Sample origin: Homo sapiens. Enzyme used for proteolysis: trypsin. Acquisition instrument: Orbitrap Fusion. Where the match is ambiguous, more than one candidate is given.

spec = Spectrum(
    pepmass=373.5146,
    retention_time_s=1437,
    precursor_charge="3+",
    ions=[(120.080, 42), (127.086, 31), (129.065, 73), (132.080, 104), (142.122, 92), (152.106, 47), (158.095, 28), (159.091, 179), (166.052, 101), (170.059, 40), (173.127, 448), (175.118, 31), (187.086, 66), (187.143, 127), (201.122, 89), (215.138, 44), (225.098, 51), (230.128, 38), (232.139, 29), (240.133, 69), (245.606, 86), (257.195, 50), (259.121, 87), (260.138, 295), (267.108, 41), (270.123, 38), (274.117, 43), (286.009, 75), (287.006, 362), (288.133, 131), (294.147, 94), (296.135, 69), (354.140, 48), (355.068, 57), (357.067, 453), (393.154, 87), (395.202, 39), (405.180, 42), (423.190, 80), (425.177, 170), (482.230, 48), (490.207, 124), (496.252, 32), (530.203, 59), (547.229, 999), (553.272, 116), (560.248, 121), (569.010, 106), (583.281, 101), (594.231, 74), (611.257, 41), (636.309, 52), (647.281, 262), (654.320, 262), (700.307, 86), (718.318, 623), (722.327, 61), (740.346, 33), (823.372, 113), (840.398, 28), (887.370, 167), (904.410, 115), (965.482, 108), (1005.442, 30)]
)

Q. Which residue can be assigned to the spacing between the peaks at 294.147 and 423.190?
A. The gap comes to 129.043. The residue that fits is glutamate (E), residue mass 129.043.

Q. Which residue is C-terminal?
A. M (methionine).

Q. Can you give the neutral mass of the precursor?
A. 1117.522 Da, found by subtracting 1.00728 from the m/z and multiplying the difference by 3.

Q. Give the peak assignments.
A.
166.052: y1
294.147: y2
423.190: y3
560.248: y4
647.281: y5
718.318: y6
1005.442: y8
215.138: b2
405.180: y3-H2O
496.252: y4-CH4SO
583.281: y5-CH4SO
654.320: y6-CH4SO
700.307: y6-H2O
840.398: y7-CH4SO
887.370: y7-NH3
187.143: a2
296.135: int(ASH)
354.140: int(SHE)
395.202: int(HEK)
425.177: int(ASHE)
159.091: W immonium

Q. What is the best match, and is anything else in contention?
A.
1. LTWASHEKM(+15.99) 99%